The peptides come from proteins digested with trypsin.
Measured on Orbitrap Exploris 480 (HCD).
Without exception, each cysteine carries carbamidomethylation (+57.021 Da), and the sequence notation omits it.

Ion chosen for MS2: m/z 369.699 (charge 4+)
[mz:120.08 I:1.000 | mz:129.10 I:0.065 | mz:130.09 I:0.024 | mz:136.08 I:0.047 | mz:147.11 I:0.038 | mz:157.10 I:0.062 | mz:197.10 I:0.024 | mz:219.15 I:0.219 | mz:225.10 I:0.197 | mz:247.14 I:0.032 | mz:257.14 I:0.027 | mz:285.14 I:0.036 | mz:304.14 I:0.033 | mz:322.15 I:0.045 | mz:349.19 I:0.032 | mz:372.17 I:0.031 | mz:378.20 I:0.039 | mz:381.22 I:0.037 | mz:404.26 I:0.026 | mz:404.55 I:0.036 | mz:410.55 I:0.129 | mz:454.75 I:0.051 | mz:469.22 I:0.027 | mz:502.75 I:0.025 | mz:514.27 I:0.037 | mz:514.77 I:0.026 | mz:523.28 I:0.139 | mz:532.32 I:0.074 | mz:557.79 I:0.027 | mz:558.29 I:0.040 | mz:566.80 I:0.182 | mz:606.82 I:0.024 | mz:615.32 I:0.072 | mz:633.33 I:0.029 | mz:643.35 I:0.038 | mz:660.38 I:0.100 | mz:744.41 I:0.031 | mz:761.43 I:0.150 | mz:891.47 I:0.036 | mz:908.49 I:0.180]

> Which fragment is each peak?
147.11 [y1], 404.26 [y3], 532.32 [y4], 660.38 [y5], 761.43 [y6], 381.22 [y6 2+], 908.49 [y7], 454.75 [y7 2+], 523.28 [y8 2+], 349.19 [y8 3+], 566.80 [y9 2+], 378.20 [y9 3+], 615.32 [y10 2+], 410.55 [y10 3+], 247.14 [b2], 129.10 [y1-H2O], 130.09 [y1-NH3], 643.35 [y5-NH3], 744.41 [y6-NH3], 891.47 [y7-NH3], 514.27 [y8-H2O 2+], 514.77 [y8-NH3 2+], 557.79 [y9-H2O 2+], 558.29 [y9-NH3 2+], 606.82 [y10-NH3 2+], 219.15 [a2], 197.10 [internal-SH-CO], 225.10 [internal-SH], 257.14 [internal-HF-CO], 285.14 [internal-HF], 304.14 [internal-PSH-H2O], 322.15 [internal-PSH], 372.17 [internal-SHF], 469.22 [internal-FPSH], 120.08 [immonium F]

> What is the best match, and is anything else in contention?
VFPSHFTQQRTK, 99%